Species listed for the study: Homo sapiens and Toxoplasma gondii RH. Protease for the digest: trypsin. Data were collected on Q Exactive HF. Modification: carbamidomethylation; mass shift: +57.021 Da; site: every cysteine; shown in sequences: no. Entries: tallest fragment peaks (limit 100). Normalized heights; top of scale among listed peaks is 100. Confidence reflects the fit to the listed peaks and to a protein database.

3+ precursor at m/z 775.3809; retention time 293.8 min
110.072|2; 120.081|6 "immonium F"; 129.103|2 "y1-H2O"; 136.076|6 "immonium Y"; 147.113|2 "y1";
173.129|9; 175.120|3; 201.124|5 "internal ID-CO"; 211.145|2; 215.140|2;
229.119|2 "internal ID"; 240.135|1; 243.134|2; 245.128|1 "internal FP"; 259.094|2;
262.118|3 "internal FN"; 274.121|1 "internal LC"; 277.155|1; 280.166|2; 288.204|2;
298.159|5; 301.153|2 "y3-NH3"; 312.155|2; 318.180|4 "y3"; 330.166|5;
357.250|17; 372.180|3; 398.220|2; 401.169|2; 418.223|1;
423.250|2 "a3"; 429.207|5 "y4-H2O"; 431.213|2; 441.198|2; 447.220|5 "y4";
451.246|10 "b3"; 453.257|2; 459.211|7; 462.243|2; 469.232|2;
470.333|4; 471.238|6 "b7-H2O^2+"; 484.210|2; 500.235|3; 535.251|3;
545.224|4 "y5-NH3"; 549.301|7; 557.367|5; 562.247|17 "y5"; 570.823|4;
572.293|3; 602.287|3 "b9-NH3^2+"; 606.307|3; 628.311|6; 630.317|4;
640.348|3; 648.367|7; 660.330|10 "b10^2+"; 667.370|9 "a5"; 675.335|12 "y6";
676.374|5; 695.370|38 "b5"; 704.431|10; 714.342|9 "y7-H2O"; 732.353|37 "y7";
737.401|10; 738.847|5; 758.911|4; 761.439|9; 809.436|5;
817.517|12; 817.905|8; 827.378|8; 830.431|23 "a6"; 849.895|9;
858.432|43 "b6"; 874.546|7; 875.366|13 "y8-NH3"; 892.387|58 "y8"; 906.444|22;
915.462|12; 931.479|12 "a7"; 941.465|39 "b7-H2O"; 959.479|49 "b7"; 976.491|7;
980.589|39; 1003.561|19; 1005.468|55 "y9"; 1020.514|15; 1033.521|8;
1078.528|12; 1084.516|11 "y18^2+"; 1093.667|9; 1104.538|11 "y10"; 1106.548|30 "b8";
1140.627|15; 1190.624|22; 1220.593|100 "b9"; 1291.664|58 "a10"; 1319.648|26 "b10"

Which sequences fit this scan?
RFFPFYTFNVLCGIDENGK, probability 99%

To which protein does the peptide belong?
Proteasome subunit beta type 1 (TGVEG_290005, B9QE58, Toxoplasma gondii), residues 249 to 267; it is shared, with other genes numbering 1.